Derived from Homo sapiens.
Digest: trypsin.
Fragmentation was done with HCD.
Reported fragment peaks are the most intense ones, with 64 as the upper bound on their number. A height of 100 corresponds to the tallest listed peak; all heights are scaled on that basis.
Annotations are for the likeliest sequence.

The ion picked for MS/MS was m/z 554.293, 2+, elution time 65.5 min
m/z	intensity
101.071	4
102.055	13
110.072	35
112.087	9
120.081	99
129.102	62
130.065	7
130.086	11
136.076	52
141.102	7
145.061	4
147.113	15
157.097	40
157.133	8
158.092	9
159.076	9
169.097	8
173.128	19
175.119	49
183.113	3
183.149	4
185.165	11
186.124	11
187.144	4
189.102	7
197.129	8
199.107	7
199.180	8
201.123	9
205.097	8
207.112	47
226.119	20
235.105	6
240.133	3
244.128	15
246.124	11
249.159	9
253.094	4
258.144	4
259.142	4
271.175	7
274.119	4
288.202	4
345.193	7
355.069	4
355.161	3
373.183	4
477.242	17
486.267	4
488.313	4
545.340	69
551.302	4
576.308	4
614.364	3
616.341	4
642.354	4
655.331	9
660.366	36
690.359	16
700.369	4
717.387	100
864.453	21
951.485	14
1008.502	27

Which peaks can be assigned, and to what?
175.119 [y1 +R], 288.202 [y2 +L], 488.313 [y4 +TV], 545.340 [y5 +G], 660.366 [y6 +N(deam)], 717.387 [y7 +G], 864.453 [y8 +F], 951.485 [y9 +S], 1008.502 [y10 +G], 157.097 [b2 +VG], 244.128 [b3 +S], 158.092 [y1-NH3], 271.175 [y2-NH3], 642.354 [y6-H2O], 226.119 [b3-H2O], 373.183 [b4-H2O], 129.102 [a2], 145.061 [GS internal], 159.076 [GT internal], 173.128 [TV-CO internal], 183.113 [TV-H2O internal], 201.123 [TV internal], 205.097 [FG internal], 207.112 [SF-CO internal], 235.105 [SF internal], 240.133 [GTV-H2O internal], 258.144 [GTV internal], 112.087 [R-NH3 immonium], 120.081 [F immonium]

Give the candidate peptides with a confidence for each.
VGSFGN(deam)GTVLR
Estimated confidence: very high, 99%

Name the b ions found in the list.
b2 and b3.

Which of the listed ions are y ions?
y1, y2, y4, y5, y6, y7, y8, y9 and y10.

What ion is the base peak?
m/z 717.387 is identified as y7, representing the last 7 residues (GNGTVLR), charge 1+.

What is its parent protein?
2'-5'-oligoadenylate synthase-like protein (OASL, Q15646), residues 67 to 77.